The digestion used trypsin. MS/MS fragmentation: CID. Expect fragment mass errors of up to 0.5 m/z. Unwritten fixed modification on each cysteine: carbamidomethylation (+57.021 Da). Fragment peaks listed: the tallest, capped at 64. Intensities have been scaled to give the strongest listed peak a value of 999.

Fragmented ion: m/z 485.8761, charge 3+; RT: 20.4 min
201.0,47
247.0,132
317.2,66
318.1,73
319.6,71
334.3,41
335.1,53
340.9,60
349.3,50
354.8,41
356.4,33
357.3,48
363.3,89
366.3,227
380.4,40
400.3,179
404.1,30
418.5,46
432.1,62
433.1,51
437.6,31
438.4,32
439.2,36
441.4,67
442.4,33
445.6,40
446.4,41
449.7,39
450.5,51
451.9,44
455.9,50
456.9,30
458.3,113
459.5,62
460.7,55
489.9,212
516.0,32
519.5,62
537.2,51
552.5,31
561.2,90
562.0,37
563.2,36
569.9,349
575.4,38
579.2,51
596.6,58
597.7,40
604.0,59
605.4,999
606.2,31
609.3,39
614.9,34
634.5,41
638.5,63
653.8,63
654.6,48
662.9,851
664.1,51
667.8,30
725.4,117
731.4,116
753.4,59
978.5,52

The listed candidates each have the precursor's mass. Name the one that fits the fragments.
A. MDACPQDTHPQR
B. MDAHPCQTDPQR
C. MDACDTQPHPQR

The answer is A.

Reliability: high
Annotation: y3 (400.3), y4 (537.2), y5 (638.5), y6 (753.4), y7^2 (441.4), y8 (978.5), y8^2 (489.9), y9^2 (569.9), y10^2 (605.4), y11^2 (662.9), b2 (247.0), b3 (318.1), b5 (575.4), y9-17^2 or y9-18^2 (561.2)